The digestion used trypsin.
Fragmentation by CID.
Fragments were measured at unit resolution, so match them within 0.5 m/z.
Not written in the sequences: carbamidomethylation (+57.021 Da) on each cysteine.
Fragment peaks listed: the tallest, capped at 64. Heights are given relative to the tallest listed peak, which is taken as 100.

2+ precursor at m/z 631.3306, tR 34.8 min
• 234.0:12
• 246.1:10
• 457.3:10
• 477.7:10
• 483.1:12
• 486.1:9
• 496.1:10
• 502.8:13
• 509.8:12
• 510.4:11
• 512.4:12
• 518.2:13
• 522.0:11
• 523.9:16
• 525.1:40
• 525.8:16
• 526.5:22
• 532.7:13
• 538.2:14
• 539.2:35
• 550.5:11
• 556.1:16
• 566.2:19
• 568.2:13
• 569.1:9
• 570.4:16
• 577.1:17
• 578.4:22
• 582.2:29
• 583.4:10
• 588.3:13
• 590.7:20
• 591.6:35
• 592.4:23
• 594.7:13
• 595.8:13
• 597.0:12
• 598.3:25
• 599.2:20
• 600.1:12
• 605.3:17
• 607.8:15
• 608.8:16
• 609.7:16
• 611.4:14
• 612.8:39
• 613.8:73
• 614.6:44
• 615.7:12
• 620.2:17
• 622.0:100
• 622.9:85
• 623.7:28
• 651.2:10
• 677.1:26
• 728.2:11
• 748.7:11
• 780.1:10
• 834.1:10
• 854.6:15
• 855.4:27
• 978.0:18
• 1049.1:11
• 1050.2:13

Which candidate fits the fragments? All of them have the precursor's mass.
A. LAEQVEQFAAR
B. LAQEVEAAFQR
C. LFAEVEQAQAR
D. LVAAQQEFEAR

LVAAQQEFEAR, listed as D. Matched ions (b and y): 3 for A, 2 for B, 1 for C and 8 for D.

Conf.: good
Fragment annotation: 246.1 y2 +AR; 651.2 y5 +EFE; 525.1 y9++; 611.4 b6; 622.0 precursor-H2O++